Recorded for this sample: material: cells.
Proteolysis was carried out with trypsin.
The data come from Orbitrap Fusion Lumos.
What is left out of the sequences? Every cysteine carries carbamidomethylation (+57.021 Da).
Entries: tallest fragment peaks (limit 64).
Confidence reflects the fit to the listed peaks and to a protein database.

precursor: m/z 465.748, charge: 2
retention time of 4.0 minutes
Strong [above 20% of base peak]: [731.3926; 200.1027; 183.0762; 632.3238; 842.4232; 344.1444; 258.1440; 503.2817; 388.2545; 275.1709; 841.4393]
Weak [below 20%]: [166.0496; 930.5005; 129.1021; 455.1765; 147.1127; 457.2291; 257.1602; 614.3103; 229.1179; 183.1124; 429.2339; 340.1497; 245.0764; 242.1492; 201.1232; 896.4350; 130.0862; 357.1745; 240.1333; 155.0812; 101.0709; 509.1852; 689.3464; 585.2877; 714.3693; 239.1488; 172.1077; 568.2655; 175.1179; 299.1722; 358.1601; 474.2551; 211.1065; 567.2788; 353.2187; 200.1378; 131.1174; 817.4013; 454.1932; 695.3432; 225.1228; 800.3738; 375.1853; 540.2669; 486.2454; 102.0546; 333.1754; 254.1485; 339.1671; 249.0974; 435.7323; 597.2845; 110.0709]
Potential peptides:
  AQVEDLQK (confidence 99%)
Modifications: none | Molecular formula: C39H67N11O15 | Intensity explained: 78% | Bonds covered: 6 of 7 | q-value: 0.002 | Precursor neutral mass: 929.481 Da
Assigned peaks:
ion	m/z
imm Q	101.0709
imm E	102.0546
y1-H2O	129.1021
y1-NH3	130.0862
y1	147.1127
a2	172.1077
b2-NH3	183.0762
b2	200.1027
internal-VE-CO	201.1232
internal-VE-H2O	211.1065
internal-VE	229.1179
internal-LQ	242.1492
internal-ED	245.0764
y2-H2O	257.1602
y2-NH3	258.1440
y2	275.1709
b3	299.1722
internal-QVE-H2O	339.1671
internal-EDL-H2O	340.1497
internal-VED	344.1444
internal-QVE	357.1745
internal-EDL	358.1601
y3	388.2545
internal-VEDL	457.2291
y4	503.2817
y5-H2O	614.3103
y5	632.3238
y6-NH3	714.3693
y6	731.3926
y7-H2O	841.4393
y7-NH3	842.4232